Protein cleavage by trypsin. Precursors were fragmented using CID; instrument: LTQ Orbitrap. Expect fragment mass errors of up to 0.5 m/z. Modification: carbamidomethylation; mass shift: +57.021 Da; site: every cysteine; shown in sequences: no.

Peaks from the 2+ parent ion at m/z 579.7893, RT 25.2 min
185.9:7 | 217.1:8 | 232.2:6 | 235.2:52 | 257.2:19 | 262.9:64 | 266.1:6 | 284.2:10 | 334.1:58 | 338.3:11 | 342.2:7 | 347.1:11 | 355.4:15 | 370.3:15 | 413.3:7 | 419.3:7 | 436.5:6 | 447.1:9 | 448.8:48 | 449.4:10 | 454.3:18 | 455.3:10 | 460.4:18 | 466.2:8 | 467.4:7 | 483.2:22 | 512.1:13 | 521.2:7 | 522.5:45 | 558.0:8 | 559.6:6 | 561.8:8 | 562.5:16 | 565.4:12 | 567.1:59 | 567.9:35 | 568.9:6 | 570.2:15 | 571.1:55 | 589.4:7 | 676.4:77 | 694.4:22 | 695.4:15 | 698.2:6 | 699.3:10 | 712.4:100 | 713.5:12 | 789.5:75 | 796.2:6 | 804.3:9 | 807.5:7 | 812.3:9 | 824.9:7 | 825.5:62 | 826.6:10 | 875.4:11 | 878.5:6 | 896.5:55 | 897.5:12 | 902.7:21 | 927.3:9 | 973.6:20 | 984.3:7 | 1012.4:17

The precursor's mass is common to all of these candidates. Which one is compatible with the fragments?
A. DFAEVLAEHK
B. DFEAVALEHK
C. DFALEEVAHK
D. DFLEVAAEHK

DFALEEVAHK, labeled C. Matched b and y ions per candidate: 11 for A, 9 for B, 15 for C and 8 for D.

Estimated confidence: high
What each peak is: 712.4 (y6), 262.9 (b2), 825.5 (y7), 334.1 (b3), 571.1 (p-H2O 2+), 896.5 (y8), 235.2 (a2), 448.8 (y8 2+), 522.5 (y9 2+), 694.4 (y6-H2O), 454.3 (y4), 1012.4 (b9), 355.4 (y3), 897.5 (y8 13C), 713.5 (y6 13C), 565.4 (y5-H2O), 875.4 (b8), 284.2 (y2), 826.6 (y7 13C), 804.3 (b7), 447.1 (b4), 807.5 (y7-H2O), 413.3 (y7 2+), 419.3 (a4), 266.1 (y2-H2O), 878.5 (y8-H2O)